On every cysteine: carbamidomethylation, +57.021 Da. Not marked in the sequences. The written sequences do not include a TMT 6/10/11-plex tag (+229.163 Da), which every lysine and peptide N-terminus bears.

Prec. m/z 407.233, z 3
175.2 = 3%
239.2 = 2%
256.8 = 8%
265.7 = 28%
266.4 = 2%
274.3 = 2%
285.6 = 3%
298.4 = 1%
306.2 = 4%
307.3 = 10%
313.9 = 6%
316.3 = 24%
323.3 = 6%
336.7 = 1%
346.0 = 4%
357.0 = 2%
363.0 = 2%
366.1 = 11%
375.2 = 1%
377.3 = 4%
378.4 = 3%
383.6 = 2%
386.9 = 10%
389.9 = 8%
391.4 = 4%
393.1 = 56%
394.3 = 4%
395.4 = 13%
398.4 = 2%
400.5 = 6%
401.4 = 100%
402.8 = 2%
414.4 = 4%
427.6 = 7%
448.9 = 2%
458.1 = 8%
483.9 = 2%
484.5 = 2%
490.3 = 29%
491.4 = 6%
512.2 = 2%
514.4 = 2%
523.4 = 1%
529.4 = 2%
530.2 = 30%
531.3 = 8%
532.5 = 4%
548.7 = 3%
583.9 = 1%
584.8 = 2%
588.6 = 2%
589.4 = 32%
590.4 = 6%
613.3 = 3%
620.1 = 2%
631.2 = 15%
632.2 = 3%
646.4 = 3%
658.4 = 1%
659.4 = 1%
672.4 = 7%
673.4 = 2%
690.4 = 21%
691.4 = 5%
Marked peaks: 306.2 is y2, 393.1 is y3, 530.2 is y4, 265.7 is y4++, 631.2 is y5, 316.3 is y5++, 366.1 is y6++, 377.3 is b1, 490.3 is b2, 589.4 is b3, 690.4 is b4, 256.8 is y4-H2O++, 307.3 is y5-H2O++, 672.4 is b4-H2O, 401.4 is precursor-H2O+++, 491.4 is b2 M+1, 531.3 is y4 M+1, 590.4 is b3 M+1, 632.2 is y5 M+1, 673.4 is b4-H2O M+1, 691.4 is b4 M+1
Top hit: FLVTHSMR
Match probability: 99%
PTMs: only the fixed ones | Bonds covered: 6 of 7 | From protein: Protein disulfide-isomerase A2 (PDIA2, Q13087) | Precursor neutral mass: 1218.677 Da | Order taken from the database: M7-R8

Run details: Sample: Homo sapiens. The sample: run type: fraction series; material: hiPSC-derived pancreatic endocrine cells and adult pancreatic islets (mixed in TMT pool); extract: basic pH reversed-phase peptide fraction. Protease: trypsin. Acquisition details: instrument Orbitrap Fusion, fragmentation CID. Low-resolution MS/MS; allow 0.5 m/z on fragment masses.